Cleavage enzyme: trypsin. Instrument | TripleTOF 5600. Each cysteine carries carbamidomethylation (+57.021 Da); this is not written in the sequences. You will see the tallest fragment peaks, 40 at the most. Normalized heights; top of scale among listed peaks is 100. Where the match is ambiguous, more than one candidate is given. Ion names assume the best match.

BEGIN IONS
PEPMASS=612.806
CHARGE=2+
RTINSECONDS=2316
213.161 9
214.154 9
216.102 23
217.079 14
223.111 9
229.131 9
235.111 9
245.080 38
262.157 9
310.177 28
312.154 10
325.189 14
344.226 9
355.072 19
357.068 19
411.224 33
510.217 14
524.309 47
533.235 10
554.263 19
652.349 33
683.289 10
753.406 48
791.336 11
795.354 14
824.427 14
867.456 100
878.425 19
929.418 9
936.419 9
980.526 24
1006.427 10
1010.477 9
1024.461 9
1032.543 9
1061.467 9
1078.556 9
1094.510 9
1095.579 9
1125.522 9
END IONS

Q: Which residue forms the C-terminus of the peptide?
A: The residue is lysine (K).

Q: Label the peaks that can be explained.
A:
| m/z | ion |
|---|---|
| 217.079 | a(2) |
| 245.080 | b(2) |
| 310.177 | y(2) |
| 411.224 | y(3) |
| 524.309 | y(4) |
| 683.289 | b(6)-H2O |
| 753.406 | y(6) |
| 867.456 | y(7) |
| 980.526 | y(8) |
| 1061.467 | b(9)-NH3 |
| 1078.556 | y(9)-NH3 |
| 1095.579 | y(9) |

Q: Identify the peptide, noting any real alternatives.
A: EDINTQLTYK [99%]

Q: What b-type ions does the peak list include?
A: b2.

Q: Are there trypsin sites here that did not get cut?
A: No, none.

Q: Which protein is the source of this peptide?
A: Prefoldin subunit 1 (pfdn1, A0A8C7QP67), residues 86 to 95 (other genes whose proteins hold it: 1).

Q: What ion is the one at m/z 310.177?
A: m/z 310.177 is identified as y(2), representing the last 2 residues (YK), charge 1+.